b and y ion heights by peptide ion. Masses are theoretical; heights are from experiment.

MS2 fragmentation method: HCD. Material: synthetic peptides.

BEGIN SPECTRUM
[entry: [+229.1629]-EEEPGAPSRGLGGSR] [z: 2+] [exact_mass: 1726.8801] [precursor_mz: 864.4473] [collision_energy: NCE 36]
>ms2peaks
556.302  100 y12++
617.298  90 b3
1111.597  48 y12
488.255  44 b2
685.345  42 y14++
842.409  36 b6
620.823  35 y13++
359.213  27 b1
777.391  22 b14++
546.299  21 y6
175.119  19 y1
1553.776  13 b14
886.485  12 y9
771.372  11 b5
1240.639  8 y13
714.351  6 b4
1182.595  6 b9
376.194  4 y4
1369.682  4 y14
591.801  3 b9++
319.172  2 y3
END SPECTRUM

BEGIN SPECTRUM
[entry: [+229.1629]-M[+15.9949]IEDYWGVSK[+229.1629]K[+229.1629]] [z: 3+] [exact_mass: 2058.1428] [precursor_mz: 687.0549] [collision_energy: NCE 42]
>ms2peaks
376.276  100 y1
663.403  73 y7++
820.566  50 y3
976.656  46 y5
488.831  43 y5++
581.871  33 y6++
410.786  31 y3++
377.206  26 b1
460.321  18 y4++
367.270  16 y2++
785.438  16 y9++
841.980  15 y10++
733.534  13 y2
734.359  13 b4
720.916  12 y8++
1162.735  12 y6
490.290  5 b2
897.423  4 b5
1683.882  4 b10
1440.825  3 y8
END SPECTRUM

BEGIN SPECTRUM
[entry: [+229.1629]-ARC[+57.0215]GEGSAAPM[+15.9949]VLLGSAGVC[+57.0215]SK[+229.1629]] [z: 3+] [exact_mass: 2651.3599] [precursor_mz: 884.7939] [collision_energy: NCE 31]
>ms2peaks
994.519  100 y8
773.389  92 b13++
716.847  64 b12++
779.428  58 y5
829.931  56 b14++
667.313  47 b11++
1107.603  47 y9
623.338  44 y3
1089.531  44 b9
937.497  42 y7
850.465  28 y6
858.442  25 b15++
545.269  22 b9++
901.958  22 b16++
1220.687  19 y10
463.308  17 y2
965.987  17 b18++
722.407  14 y4
782.425  14 y13++
1015.522  14 b19++
376.276  11 y1
853.463  8 y15++
509.751  6 b8++
554.305  6 y9++
593.795  6 b10++
733.899  6 y12++
1018.494  6 b8
1319.755  6 y11
312.173  3 y3++
402.205  3 b5++
497.763  3 y8++
610.847  3 y10++
803.403  3 b5
896.979  3 y16++
1095.537  3 b20++
1333.619  3 b11
1432.687  3 b12
1545.771  3 b13
END SPECTRUM

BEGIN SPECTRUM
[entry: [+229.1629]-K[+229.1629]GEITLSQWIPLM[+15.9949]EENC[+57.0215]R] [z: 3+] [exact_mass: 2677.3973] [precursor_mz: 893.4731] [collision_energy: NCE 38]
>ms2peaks
658.403  100 b8++
594.374  70 b7++
494.316  64 b5++
550.858  59 b6++
387.250  35 b3++
1064.450  33 y8
175.119  21 y1
1315.799  18 b8
443.792  17 b4++
751.443  17 b9++
773.492  15 b3
449.193  14 y3
578.235  14 y4
707.278  14 y5
886.576  14 b4
987.624  14 b5
587.428  12 b1
1187.740  12 b7
532.729  11 y8++
854.313  9 y6
1100.708  9 b6
967.397  6 y7
1177.534  5 y9
335.150  3 y2
807.985  3 b10++
1363.613  3 y10
294.218  2 b1++
END SPECTRUM

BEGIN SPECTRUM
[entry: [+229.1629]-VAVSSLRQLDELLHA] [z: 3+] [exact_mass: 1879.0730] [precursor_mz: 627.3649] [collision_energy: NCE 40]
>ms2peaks
714.406  100 b11++
649.885  59 b10++
227.114  52 y2
770.948  46 b12++
827.490  16 b13++
329.239  14 b1
400.276  9 b2
499.344  9 b3
673.408  7 b5
586.376  5 b4
592.372  4 b9++
340.198  3 y3
471.800  3 b7++
535.830  3 b8++
786.492  3 b6
1298.763  3 b10
1427.806  2 b11
END SPECTRUM